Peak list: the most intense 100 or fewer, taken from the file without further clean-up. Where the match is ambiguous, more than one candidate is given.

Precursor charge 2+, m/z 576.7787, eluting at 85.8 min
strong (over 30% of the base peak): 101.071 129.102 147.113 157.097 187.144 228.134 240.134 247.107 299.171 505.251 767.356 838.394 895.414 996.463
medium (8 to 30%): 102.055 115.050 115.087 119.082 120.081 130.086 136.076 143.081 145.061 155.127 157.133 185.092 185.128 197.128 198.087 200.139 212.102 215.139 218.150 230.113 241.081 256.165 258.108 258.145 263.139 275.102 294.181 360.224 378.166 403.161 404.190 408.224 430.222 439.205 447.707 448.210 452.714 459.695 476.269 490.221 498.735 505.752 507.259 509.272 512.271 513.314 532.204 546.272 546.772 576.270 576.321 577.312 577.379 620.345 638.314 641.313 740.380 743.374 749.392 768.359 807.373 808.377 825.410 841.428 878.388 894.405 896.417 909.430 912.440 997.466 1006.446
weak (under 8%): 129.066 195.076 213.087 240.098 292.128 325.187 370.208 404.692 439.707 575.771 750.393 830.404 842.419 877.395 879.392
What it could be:
1. [+43.0058]-LTQEETNFK (99%)
PTMs: carbamylation on the N-terminus
Theoretical neutral mass: 1151.5459 Da
Error: -2.6 ppm
Organism: Homo sapiens
Peak assignments: imm Q at 101.071 | imm E at 102.055 | imm F at 120.081 | a1 at 129.102 | y1-NH3 at 130.086 | y1 at 147.113 | b1 at 157.097 | b2-H2O at 240.134 | b2 at 258.145 | y2 at 294.181 | y3 at 408.224 | y7-H2O^2+ at 439.205 | y7-H2O^2+ 13C at 439.707 | y7^2+ at 448.210 | y8-NH3^2+ at 490.221 | y8^2+ at 498.735 | y4 at 509.272 | y5 at 638.314 | y6 at 767.356 | y6 13C at 768.359 | y7-NH3 at 878.388 | y7-NH3 13C at 879.392 | y7 at 895.414 | y7 13C at 896.417 | y8 at 996.463 | y8 13C at 997.466 | b8 at 1006.446

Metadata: The origin of the sample is Homo sapiens. Recorded for this sample: material: cells; strain: 143B.TK- and its rho0 derivative (mixed); method: SILAC labelling, Q Exactive; silac mix: rho0 cells versus parental 143B.TK- cells. Protease for the digest: trypsin. How were the ions fragmented? By HCD.